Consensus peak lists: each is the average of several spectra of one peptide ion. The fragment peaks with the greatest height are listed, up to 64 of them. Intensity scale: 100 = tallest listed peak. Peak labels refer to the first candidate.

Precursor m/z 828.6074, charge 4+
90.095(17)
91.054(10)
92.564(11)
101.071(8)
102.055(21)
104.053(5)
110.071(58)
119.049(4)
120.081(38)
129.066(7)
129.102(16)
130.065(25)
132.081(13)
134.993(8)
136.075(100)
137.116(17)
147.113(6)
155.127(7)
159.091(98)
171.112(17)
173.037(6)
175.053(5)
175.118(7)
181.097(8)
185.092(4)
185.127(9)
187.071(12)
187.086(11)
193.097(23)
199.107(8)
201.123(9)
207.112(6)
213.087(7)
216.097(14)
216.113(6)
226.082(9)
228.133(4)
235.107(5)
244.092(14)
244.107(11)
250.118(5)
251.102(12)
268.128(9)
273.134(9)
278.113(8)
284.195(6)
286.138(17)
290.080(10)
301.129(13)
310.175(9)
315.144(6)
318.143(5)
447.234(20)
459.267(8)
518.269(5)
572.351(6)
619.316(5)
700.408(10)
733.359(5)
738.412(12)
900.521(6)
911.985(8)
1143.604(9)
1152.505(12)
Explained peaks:
147.113  y1
310.175  y2
447.234  y3
518.269  y4
619.316  y5
207.112  y5^3+
733.359  y6
1152.505  y10
129.066  b2
315.144  b3
129.102  y1-H2O
101.071  a2
171.112  int. PT-CO
181.097  int. PT-H2O
187.071  int. AD
199.107  int. PT
201.123  int. LS
216.097  int. NT
216.113  int. GW-CO
228.133  int. LN
235.107  int. SF
244.107  int. GW
268.128  int. PTS-H2O
273.134  int. HY-CO
286.138  int. PTS
301.129  int. HY
102.055  imm. E
104.053  imm. M
110.071  imm. H
120.081  imm. F
136.075  imm. Y
159.091  imm. W
Candidate peptides:
- AGWC(cam)ADYN(deam)EPTSFLNTMLSNSSMNTAHYK, probability 50%
- AGWC(cam)ADYNEPTSFLN(deam)TMLSNSSMNTAHYK, probability 35%
The peaks do not settle the modification site.
Species: Escherichia coli

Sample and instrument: The origin of the sample is Escherichia coli. MS/MS fragmentation: HCD.